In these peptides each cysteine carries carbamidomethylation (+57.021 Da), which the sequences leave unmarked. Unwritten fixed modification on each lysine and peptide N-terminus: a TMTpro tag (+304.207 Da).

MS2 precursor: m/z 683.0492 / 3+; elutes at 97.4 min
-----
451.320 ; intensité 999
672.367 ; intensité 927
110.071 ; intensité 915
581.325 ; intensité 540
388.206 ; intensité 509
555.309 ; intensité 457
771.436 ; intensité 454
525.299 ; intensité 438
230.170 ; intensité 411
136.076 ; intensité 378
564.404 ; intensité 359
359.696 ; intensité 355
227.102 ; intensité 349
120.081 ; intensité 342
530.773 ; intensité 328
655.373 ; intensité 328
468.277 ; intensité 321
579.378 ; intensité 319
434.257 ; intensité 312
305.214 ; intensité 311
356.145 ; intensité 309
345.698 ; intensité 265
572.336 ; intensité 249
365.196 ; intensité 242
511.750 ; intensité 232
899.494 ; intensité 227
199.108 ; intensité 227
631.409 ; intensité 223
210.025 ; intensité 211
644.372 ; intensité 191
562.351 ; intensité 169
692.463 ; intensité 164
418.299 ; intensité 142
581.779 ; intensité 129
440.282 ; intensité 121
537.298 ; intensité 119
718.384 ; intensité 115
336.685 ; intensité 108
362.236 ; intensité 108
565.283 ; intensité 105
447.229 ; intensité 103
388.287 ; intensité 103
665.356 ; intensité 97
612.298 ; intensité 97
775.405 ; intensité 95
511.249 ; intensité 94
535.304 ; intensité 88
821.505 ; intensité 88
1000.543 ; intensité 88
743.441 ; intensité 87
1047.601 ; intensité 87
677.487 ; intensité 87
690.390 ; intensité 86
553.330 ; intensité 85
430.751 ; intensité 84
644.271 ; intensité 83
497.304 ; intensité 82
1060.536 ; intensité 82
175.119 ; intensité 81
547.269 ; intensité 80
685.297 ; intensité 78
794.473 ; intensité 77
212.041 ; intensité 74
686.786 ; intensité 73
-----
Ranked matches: {"GYFVQTPEELQK": "high"}
Chemical formula: C82[13C]14H149N17[15N]4O27
Calculated monoisotopic mass: 2046.1283 Da
Mass error: -1.2 ppm
Bond coverage: 10 of 11
Precursor neutral mass: 2046.126 Da
Peak annotations: 120.081 immonium F | 136.076 immonium Y | 305.214 tag ion | 356.145 internal PEE | 362.236 b1 | 451.320 y1 | 497.304 a2 | 525.299 b2 | 562.351 y2-NH3 | 579.378 y2 | 644.372 a3 | 672.367 b3 | 692.463 y3 | 743.441 a4 | 771.436 b4 | 821.505 y4 | 899.494 b5 | 1000.543 b6 | 1047.601 y6

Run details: The sample was prepared from Homo sapiens. Digestion of the proteins employed trypsin. Instrument: Orbitrap Exploris 480; fragmentation: HCD.